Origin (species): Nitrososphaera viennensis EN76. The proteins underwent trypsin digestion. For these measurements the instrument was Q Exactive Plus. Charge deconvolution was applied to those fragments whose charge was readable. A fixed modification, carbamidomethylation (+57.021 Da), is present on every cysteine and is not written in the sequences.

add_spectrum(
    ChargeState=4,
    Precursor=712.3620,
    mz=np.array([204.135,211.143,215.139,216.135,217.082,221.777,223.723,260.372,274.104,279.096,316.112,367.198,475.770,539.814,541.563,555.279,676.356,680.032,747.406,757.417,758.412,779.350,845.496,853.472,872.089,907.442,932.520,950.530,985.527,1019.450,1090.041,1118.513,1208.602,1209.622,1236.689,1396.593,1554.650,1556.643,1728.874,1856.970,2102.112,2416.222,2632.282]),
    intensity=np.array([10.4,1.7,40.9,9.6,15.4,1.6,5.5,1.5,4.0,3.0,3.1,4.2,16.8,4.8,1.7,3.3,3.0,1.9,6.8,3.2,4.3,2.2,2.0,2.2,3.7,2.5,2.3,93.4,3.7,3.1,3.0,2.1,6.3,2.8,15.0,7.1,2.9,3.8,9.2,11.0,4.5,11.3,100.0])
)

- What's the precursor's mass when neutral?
  Multiplying (m/z − 1.00728) by 4 gives a neutral mass of 2845.419 Da.

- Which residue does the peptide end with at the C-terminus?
  Lysine (K)

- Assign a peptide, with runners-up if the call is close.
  {"TISEGEEMLKDVYDASKPGKLTSYGK": 0.99}

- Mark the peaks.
  204.135 [y2]; 215.139 [b2]; 216.135 [internal SK]; 217.082 [internal SE]; 274.104 [internal SEG]; 279.096 [internal YD]; 316.112 [internal EGE]; 367.198 [y3]; 475.770 [y9 2+]; 539.814 [y10 2+]; 555.279 [y5]; 676.356 [y13 2+]; 853.472 [y8]; 932.520 [y9-H2O]; 950.530 [y9]; 985.527 [y18 2+]; 1090.041 [b20 2+]; 1208.602 [y22 2+]; 1236.689 [y12]; 1728.874 [y16]; 1856.970 [y17]; 2416.222 [y22]; 2632.282 [y24]

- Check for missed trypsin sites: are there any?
  missed=2; after K10 and K20.

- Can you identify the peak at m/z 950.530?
  The ion at m/z 950.530 is y9, corresponding to the last 9 residues (PGKLTSYGK), charge 1+.

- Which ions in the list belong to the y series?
  y2, y3, y5, y8, y9, y10, y12, y13, y16, y17, y18, y22 and y24.